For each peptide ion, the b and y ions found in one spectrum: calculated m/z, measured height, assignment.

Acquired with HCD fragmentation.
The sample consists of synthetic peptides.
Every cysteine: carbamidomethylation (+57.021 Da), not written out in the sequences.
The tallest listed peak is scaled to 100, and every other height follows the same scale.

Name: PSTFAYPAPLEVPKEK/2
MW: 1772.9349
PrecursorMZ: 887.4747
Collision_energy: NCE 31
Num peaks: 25
185.092 6 b2
276.155 4 y2
286.140 11 b3
404.250 2 y3
433.208 10 b4
470.279 1 y8++
501.303 52 y4
504.245 26 b5
554.324 2 y10++
600.372 9 y5
635.856 2 y11++
667.309 22 b6
729.414 2 y6
764.361 1 b7
795.432 1 y14++
835.398 4 b8
939.551 18 y8
1010.588 6 y9
1107.641 100 y10
1174.578 2 b11
1270.704 23 y11
1273.646 3 b12
1341.741 11 y12
1488.810 3 y13
1589.857 1 y14

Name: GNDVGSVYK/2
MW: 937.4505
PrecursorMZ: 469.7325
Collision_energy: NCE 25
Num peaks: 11
147.113 7 y1
172.072 27 b2
287.099 36 b3
310.176 14 y2
386.167 5 b4
409.245 4 y3
441.222 2 y8++
496.277 6 y4
553.298 100 y5
652.366 23 y6
767.393 34 y7

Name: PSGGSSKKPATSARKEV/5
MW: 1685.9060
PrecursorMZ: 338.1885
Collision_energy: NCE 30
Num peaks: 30
118.086 25 y1
185.092 34 b2
242.114 39 b3
276.152 5 b9+++
299.135 51 b4
301.685 5 y5++
320.182 17 y9+++
345.201 44 y6++
365.198 19 b8++
375.224 9 y3
386.167 10 b5
395.725 50 y7++
413.725 4 b9++
431.243 41 y8++
434.589 19 y12+++
449.243 3 b10++
463.600 22 y13+++
479.769 100 y9++
480.935 7 b15+++
482.607 24 y14+++
501.614 34 y15+++
531.325 11 y4
543.817 38 y10++
602.362 44 y5
651.380 11 y12++
689.394 99 y6
694.896 4 y13++
790.442 79 y7
861.479 62 y8
958.532 50 y9

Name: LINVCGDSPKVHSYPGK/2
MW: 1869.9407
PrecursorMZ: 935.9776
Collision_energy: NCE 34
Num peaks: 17
147.113 21 y1
204.134 25 y2
227.175 35 b2
301.187 100 y3
341.218 77 b3
440.287 15 b4
464.250 26 y4
551.282 8 y5
688.341 21 y6
716.338 13 y13++
765.872 12 y14++
787.410 10 y7
1012.557 16 y9
1099.589 11 y10
1271.638 14 y12
1431.669 28 y13
1570.768 9 b14

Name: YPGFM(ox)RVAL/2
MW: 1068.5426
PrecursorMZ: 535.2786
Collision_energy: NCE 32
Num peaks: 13
132.102 3 y1
203.139 2 y2
261.123 6 b2
318.145 2 b3
384.679 1 b6++
434.213 2 b7++
453.747 100 y8++
458.309 3 y4
469.731 3 b8++
605.344 5 y5
752.412 7 y6
809.434 36 y7
906.487 12 y8

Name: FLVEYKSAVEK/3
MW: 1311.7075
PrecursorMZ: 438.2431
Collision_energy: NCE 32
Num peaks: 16
147.113 71 y1
261.160 54 b2
276.155 35 y2
331.198 4 y6++
360.228 13 b3
375.224 20 y3
412.729 47 y7++
446.261 15 y4
477.251 33 y8++
526.785 94 y9++
533.293 100 y5
583.327 30 y10++
661.388 58 y6
824.451 100 y7
953.494 78 y8
1052.562 4 y9

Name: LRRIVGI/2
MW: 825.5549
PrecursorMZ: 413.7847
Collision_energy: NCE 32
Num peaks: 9
132.102 5 y1
189.123 10 y2
270.192 2 b2
319.727 2 b5++
348.237 2 b6++
357.243 100 y6++
426.294 1 b3
557.377 3 y5
713.478 1 y6

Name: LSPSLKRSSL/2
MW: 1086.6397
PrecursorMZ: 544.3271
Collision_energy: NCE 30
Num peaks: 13
132.102 5 y1
201.123 8 b2
395.743 4 y7++
435.264 6 b8++
444.269 100 y8++
462.267 2 y4
478.780 3 b9++
487.785 27 y9++
590.362 4 y5
703.446 3 y6
790.478 4 y7
887.531 15 y8
974.563 2 y9

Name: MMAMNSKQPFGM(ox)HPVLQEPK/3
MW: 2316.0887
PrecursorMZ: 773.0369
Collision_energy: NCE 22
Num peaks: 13
244.166 100 y2
263.088 43 b2
334.125 57 b3
698.358 86 y12++
754.319 57 b13++
762.387 29 y13++
810.472 71 y7
869.951 29 y15++
922.394 14 b8
926.972 57 y16++
992.493 29 y17++
1028.011 57 y18++
1037.473 57 b18++

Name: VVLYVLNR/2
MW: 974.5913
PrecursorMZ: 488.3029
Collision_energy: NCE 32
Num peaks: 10
175.119 9 y1
199.144 46 b2
289.162 3 y2
312.228 7 b3
402.246 15 y3
475.292 1 b4
501.314 38 y4
664.378 59 y5
777.462 100 y6
876.530 9 y7